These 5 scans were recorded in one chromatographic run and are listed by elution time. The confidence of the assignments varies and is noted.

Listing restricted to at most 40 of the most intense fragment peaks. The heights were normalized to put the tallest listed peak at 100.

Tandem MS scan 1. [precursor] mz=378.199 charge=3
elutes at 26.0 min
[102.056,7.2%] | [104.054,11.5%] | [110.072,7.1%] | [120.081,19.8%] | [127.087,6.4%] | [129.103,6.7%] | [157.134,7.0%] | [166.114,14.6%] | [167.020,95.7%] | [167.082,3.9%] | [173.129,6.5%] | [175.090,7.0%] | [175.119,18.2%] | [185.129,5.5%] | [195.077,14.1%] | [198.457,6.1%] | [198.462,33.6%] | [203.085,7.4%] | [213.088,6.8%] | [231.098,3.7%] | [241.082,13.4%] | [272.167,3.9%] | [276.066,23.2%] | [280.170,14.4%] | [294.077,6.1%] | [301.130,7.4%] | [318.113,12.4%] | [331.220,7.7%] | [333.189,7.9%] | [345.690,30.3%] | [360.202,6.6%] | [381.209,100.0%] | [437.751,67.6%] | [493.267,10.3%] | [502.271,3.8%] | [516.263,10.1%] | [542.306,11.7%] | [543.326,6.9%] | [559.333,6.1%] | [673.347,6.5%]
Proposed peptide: EQ(deam)LAMVERR - almost certain
Explained intensity: 56%
Neutral mass: 1131.575 Da
Peak assignments: y1 175.12, y2 331.22, y2++ 166.11, y4 559.33, y4++ 280.17, y5++ 345.69, y6++ 381.21, y7++ 437.75, y8++ 502.27, y4-NH3 542.31, y5-NH3 673.35, y8-H2O++ 493.27, b2-H2O 241.08, a1 102.06, a2 231.10, internal LA-CO 157.13, internal AM-CO 175.09, internal LA 185.13, internal AM 203.09, internal MVER 516.26, imm M 104.05

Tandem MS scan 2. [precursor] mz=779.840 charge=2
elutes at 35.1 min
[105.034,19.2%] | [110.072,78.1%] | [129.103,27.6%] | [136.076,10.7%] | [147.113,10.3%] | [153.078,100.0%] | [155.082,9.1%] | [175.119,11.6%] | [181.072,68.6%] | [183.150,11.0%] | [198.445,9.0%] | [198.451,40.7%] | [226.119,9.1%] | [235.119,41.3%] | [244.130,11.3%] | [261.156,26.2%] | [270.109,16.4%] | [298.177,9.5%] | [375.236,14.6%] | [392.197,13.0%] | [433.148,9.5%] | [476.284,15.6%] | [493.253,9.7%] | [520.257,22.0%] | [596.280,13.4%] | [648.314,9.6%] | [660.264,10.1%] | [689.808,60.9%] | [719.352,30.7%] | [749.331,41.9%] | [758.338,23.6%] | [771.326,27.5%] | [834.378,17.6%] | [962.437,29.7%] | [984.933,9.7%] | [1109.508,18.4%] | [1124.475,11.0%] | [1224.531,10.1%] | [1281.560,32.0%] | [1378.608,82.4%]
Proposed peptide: (carb)-HPGDFGADAQGAMNK - almost certain
Explained intensity: 69%
Species: Homo sapiens
Neutral mass: 1557.665 Da
Peak assignments: y1 147.11, y2 261.16, y3 392.20, y5 520.26, y6 648.31, y7 719.35, y8 834.38, y10 962.44, y11 1109.51, y12 1224.53, y13 1281.56, y14 1378.61, y14++ 689.81, b1 181.07, y1-H2O 129.10, y2-NH3 244.13, a1 153.08, precursor-NH3++ 771.33, internal PG 155.08, internal PGD 270.11, imm H 110.07

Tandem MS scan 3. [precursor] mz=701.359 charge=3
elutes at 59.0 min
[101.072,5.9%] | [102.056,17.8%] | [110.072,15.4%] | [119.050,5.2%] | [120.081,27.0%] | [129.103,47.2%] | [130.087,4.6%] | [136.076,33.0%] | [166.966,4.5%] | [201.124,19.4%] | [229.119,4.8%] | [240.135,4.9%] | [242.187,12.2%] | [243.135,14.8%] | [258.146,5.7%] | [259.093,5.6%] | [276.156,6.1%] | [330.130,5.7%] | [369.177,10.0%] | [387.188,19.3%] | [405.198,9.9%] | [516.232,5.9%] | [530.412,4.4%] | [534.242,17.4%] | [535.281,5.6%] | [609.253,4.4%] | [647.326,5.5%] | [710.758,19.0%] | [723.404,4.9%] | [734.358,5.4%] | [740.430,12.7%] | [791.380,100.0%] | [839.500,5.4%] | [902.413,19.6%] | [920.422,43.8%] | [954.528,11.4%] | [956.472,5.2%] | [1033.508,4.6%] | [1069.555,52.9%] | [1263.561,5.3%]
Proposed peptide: IKLEQQVDDLEGSLEQ(deam)EK - almost certain
Explained intensity: 78%
Neutral mass: 2101.055 Da
Peak assignments: y2 276.16, y3 405.20, y4 534.24, y5 647.33, y6 734.36, y7 791.38, y8 920.42, y9 1033.51, y11 1263.56, b2 242.19, b6 740.43, b7 839.50, b8 954.53, b9 1069.56, b9++ 535.28, y1-H2O 129.10, y1-NH3 130.09, y2-H2O 258.15, y3-H2O 387.19, y4-H2O 516.23, y8-H2O 902.41, b6-NH3 723.40, internal SL 201.12, internal DL 229.12, internal LE 243.14, internal EQ(deam) 259.09, internal VDD 330.13, imm Q 101.07, imm E 102.06

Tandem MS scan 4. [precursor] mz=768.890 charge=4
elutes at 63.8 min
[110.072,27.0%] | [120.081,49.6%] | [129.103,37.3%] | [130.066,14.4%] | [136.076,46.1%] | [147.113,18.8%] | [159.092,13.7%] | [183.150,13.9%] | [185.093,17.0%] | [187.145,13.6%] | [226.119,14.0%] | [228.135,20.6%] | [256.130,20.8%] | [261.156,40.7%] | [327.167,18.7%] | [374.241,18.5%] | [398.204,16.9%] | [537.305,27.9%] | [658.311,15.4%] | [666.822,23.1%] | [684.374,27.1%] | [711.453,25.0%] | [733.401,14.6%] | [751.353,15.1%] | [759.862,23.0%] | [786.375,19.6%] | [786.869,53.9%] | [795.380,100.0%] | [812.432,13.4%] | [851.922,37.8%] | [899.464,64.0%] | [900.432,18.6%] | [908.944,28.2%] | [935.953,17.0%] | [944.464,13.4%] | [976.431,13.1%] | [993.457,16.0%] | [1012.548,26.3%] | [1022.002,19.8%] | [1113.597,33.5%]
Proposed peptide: QLEHNAYHPIEWAINAATLSQFYINK isolated at M+1 - more likely than not; alternatively QLEHNAYHPIEWAIN(deam)AATLSQFYINK - less likely
Species: Homo sapiens
Neutral mass: 3071.531 Da (M+1 peak)
Peak assignments for the first candidate: y1 147.11, y2 261.16, y3 374.24, y4 537.31, y5 684.37, y6 812.43, y7 899.46, y8 1012.55, y9 1113.60, b8 993.46, b11++ 666.82, b12++ 759.86, b13++ 795.38, b14++ 851.92, b15++ 908.94, b16++ 944.46, y1-H2O 129.10, y6-NH3++ 398.20, b8-NH3 976.43, b11-NH3++ 658.31, b12-NH3++ 751.35, b13-H2O++ 786.38, b13-NH3++ 786.87, b15-NH3++ 900.43, b16-NH3++ 935.95, internal IN 228.14, imm H 110.07, imm F 120.08, imm Y 136.08, imm W 159.09

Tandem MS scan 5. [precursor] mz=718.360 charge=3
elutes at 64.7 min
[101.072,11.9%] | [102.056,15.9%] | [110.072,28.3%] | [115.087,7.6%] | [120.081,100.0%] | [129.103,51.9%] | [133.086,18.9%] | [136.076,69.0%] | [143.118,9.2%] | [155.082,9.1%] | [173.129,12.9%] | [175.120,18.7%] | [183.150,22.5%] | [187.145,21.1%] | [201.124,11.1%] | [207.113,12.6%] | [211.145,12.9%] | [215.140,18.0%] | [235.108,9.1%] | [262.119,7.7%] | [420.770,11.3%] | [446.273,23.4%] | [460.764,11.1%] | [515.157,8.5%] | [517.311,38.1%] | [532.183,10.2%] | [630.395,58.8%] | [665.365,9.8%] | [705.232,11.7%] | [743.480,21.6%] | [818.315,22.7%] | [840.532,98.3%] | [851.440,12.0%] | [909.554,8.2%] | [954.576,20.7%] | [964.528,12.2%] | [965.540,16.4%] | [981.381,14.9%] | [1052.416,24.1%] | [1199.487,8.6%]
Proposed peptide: (carb)-DMNDWLYAFNPLLAGTIR - almost certain
Explained intensity: 71%
Species: Homo sapiens
Neutral mass: 2152.058 Da
Peak assignments: y1 175.12, y4 446.27, y5 517.31, y6 630.40, y7 743.48, y8 840.53, y8++ 420.77, y9 954.58, b5 705.23, b6 818.32, b7 981.38, b8 1052.42, b9 1199.49, internal PL-CO 183.15, internal TI-CO 187.15, internal YA-CO 207.11, internal PL 211.15, internal TI 215.14, internal YA 235.11, internal FN 262.12, imm F 120.08, imm Y 136.08

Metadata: This sample is of Homo sapiens origin. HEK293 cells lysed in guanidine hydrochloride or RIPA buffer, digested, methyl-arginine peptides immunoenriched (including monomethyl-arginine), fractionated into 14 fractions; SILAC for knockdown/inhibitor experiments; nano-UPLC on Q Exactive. The protease here was trypsin. The data were collected using HCD fragmentation.